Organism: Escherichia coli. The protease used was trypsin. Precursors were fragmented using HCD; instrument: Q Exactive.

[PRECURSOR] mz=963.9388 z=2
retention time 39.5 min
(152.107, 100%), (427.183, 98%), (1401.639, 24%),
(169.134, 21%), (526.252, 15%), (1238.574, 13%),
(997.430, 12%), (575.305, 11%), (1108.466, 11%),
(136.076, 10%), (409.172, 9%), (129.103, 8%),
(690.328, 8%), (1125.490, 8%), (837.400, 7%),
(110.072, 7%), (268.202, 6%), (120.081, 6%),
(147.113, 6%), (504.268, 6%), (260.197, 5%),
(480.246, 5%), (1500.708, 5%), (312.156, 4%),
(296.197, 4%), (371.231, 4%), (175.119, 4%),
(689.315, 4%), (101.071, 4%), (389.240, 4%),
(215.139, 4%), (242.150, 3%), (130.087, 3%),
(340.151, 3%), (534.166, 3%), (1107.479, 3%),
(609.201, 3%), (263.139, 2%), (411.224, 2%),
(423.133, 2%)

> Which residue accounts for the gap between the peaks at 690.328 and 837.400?
The gap amounts to 147.072; the matching residue is phenylalanine (F) at residue mass 147.068.

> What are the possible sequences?
DDK(cr)VYLQC(cam)FDADELK
Estimated confidence: confident

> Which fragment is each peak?
immonium Q (101.071), immonium F (120.081), y1-H2O (129.103), y1-NH3 (130.087), immonium Y (136.076), y1 (147.113), int LQ (242.150), y2 (260.197), int VY (263.139), int K(cr)V-CO (268.202), int K(cr)V (296.197), int DK(cr) (312.156), y3-H2O (371.231), y3 (389.240), b3-H2O (409.172), int DK(cr)V (411.224), int C(cam)FD (423.133), b3 (427.183), y4 (504.268), b4 (526.252), y5 (575.305), b5 (689.315), y6 (690.328), y7 (837.400), y8 (997.430), y9-H2O (1107.479), y9-NH3 (1108.466), y9 (1125.490), y10 (1238.574), y11 (1401.639), y12 (1500.708)

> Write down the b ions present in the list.
b3, b4 and b5.